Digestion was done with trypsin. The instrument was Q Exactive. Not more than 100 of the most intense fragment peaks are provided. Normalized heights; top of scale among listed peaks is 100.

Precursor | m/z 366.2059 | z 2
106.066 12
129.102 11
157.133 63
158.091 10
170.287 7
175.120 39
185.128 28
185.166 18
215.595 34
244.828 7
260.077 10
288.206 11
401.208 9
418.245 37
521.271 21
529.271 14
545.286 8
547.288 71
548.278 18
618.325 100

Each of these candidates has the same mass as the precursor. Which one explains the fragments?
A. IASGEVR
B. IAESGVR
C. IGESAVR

Candidate B: IAESGVR. Matched b and y ions: 4 for A, 6 for B and 2 for C.

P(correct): 0.99
Peaks accounted for:
y1	175.120
y4	418.245
y5	547.288
y6	618.325
b2	185.128
b4	401.208
y1-NH3	158.091
y5-H2O	529.271
a2	157.133